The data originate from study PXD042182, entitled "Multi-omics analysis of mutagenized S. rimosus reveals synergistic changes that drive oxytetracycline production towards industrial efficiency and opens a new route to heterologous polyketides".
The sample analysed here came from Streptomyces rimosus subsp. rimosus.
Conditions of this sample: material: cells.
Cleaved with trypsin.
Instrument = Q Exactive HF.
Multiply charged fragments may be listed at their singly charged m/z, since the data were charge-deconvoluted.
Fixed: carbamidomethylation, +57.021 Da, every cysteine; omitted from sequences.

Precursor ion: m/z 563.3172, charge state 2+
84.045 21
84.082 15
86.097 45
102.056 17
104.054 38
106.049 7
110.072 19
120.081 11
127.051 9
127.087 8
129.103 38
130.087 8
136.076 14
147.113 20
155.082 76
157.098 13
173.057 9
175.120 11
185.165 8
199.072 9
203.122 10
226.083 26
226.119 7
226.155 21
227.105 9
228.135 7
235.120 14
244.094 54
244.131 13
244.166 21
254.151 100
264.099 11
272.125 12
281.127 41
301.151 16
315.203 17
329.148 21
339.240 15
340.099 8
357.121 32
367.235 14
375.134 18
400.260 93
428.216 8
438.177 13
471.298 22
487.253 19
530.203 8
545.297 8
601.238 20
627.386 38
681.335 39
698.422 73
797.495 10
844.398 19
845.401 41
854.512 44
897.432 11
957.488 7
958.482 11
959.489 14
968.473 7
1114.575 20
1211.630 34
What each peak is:
84.082: imm. K-NH3
129.103: y1-H2O
130.087: y1-NH3
147.113: y1
173.057: b2
226.119: internal-APG
228.135: internal-GVA
244.131: a3
254.151: internal-PGV
272.125: b3
301.151: a4
329.148: b4
400.260: y4
428.216: b5
471.298: y5
627.386: y7
698.422: y8
797.495: y9
854.512: y10
Possible peptides:
1. N[Deamidated]GVGVAGVAPGVK - 98%
Formula: C49H84N14O16; Calculated monoisotopic mass: 1124.6190 Da; Explained intensity: 38%; Bonds covered: 8 of 12; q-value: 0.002; Protein: Thermophilic serine proteinase (SRIMR7_31970, A0ABY3Z8Z8); Location: 245-257; Organism: Streptomyces rimosus; Measured neutral mass: 1124.620 Da; Residues whose order the peaks leave open: N1-G2, G7-V8, P10-V12